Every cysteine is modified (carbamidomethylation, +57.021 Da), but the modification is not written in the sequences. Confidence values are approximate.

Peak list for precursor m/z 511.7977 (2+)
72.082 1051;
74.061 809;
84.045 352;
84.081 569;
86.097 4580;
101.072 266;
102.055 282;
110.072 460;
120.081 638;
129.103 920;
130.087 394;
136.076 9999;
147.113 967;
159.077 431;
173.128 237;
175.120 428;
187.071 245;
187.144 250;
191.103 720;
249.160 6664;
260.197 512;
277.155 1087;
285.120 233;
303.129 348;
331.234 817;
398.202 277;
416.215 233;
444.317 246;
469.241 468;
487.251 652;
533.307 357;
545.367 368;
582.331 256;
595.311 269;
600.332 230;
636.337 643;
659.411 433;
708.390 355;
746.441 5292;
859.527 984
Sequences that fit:
* YLSNTLALK [secure, 99%]
Calculated mass: 1021.5808 Da | Precursor mass error: +0.0 ppm | Neutral mass: 1021.581 Da | Order not fixed by the main ion series: none
Fragment assignments: immonium Y = 136.076 | a2 = 249.160 | y7 = 746.441 | immonium L/I = 86.097 | b2 = 277.155 | y8 = 859.527 | y1 = 147.113 | y1-H2O = 129.103 | y3 = 331.234 | immonium T = 74.061 | immonium K-NH3 = 84.081 | y2 = 260.197 | y6 = 659.411 | y1-NH3 = 130.087 | y5 = 545.367 | internal SNT = 303.129 | y4 = 444.317 | internal SNT-H2O = 285.120 | internal LSNT = 416.215

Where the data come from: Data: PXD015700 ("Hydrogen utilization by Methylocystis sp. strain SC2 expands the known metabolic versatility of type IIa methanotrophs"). The sample comes from Methylocystis hydrogenophila. Recorded for this sample: strain: SC2; material: cells. Enzyme used for proteolysis: trypsin. The peptides were measured on Q Exactive.